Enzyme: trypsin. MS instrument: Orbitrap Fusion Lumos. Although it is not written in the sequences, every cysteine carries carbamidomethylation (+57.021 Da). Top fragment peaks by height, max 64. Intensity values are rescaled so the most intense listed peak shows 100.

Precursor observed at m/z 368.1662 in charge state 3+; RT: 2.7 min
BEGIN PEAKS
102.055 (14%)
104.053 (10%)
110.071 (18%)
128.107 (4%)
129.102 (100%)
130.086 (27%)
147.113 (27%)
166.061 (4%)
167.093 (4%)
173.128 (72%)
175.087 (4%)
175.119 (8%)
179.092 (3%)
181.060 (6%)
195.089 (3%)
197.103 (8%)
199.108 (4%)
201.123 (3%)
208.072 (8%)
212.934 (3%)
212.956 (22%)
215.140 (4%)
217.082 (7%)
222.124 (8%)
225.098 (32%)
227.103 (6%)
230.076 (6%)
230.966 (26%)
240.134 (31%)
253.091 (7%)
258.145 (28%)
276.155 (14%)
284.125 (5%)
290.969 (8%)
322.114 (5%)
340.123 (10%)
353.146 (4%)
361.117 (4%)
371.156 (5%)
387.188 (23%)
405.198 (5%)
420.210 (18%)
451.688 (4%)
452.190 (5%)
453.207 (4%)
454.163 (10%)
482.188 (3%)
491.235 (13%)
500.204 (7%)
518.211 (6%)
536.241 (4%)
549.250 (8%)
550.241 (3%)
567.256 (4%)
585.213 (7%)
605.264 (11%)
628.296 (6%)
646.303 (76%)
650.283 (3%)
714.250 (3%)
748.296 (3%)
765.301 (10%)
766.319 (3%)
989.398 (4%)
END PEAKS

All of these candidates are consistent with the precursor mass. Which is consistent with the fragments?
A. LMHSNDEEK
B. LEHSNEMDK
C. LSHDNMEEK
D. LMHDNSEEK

C fits best.

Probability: 0.99
Annotation:
102.06,imm. E
104.05,imm. M
110.07,imm. H
129.10,y1-H2O
130.09,y1-NH3
147.11,y1
173.13,a2
201.12,b2
258.15,y2-H2O
276.16,y2
284.13,b5^2
322.11,internal-SHD-H2O
340.12,internal-SHD
361.12,internal-DNM
387.19,y3-H2O
405.20,y3
451.69,y7^2
453.21,b4
536.24,y4
549.25,b5-H2O
567.26,b5
650.28,y5
748.30,y6-NH3
765.30,y6
989.40,y8